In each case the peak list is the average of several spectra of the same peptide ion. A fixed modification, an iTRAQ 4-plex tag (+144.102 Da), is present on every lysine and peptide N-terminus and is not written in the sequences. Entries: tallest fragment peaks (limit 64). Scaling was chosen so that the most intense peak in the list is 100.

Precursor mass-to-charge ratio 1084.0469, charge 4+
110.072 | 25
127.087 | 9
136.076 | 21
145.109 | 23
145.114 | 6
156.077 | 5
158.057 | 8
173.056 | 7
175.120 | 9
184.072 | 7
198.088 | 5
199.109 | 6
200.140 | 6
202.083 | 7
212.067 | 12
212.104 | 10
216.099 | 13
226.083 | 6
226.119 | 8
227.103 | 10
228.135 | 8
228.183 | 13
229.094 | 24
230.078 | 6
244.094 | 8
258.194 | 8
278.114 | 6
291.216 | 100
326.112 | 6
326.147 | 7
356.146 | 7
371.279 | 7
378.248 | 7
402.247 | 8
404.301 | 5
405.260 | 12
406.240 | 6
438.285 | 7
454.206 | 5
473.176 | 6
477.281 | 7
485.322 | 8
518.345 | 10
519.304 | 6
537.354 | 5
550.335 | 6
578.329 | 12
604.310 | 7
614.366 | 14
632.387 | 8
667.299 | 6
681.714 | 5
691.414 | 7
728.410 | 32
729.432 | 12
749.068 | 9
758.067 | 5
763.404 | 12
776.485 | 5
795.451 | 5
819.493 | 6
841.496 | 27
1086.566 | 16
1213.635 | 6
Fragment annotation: y1 = 291.216; y2 = 406.240; y3 = 477.281; y4 = 578.329; y5 = 691.414; b1 = 258.194; b2 = 371.279; b3 = 485.322; b4 = 614.366; b5 = 728.410; b6 = 841.496; int. PNN = 326.147; int. PEE = 356.146; int. PNNQ = 454.206; imm Y = 136.076; tag ion = 145.109
Peptide: IINENLPNNQTNNNGNPEESSLTYNNNKNVITADK (probable)
Modifications: only the fixed ones; Chemical formula: C173[13C]9H294N53[15N]3O66; Theoretical neutral mass: 4332.1584 Da; Matched intensity: 42%; Cleavages seen: 11 of 34; Order not shown by the fragments: P7-V30

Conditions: The sample was taken from Plasmodium falciparum. Ion dissociation was performed by HCD.